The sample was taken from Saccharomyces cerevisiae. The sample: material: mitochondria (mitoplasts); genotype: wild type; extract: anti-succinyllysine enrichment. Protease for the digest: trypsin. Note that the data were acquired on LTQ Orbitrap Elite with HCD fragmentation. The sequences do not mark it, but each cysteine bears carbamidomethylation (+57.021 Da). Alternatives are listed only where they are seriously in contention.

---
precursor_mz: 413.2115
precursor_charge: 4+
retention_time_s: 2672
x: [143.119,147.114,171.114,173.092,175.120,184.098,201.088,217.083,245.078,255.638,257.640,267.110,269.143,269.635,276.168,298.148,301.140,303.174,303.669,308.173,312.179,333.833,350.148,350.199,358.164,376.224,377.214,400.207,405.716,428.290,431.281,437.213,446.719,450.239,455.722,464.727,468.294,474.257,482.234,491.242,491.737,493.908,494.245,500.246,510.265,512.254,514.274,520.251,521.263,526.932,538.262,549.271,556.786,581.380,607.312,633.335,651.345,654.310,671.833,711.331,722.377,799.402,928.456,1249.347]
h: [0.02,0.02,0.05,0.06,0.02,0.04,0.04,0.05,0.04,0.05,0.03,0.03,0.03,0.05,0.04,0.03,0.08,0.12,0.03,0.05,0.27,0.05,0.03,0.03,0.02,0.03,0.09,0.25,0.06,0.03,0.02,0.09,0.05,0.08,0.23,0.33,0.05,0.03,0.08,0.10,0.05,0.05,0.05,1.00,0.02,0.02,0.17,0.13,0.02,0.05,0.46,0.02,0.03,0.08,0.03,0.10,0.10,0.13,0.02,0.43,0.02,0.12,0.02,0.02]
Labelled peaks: {"175.120": "y1", "276.168": "y2", "377.214": "y3", "514.274": "y4", "257.640": "y4^2", "799.402": "y6", "400.207": "y6^2", "928.456": "y7", "464.727": "y7^2", "500.246": "y8^2", "333.833": "y8^3", "556.786": "y9^2", "607.312": "y10^2", "671.833": "y11^2", "493.908": "y12^3", "526.932": "y13^3", "171.114": "b2", "308.173": "b3", "437.213": "b4", "538.262": "b5", "269.635": "b5^2", "651.345": "b6", "722.377": "b7", "455.722": "y7-H2O^2", "491.242": "y8-H2O^2", "491.737": "y8-NH3^2", "520.251": "b5-H2O", "633.335": "b6-H2O", "143.119": "a2", "510.265": "a5", "173.092": "int(AE-CO)", "201.088": "int(AE)", "267.110": "int(HE)", "494.245": "y12^3 13C"}
Suggested sequence: AVHETIAEGK[Succinyl]HTTR
Reliability: 99%
PTMs: succinylation on K10
Chemical formula: C69H112N22O25
Calculated mass: 1648.8169 Da
Mass error: -0.0 ppm
Cleavages seen: 12 of 13
Measured neutral mass: 1648.817 Da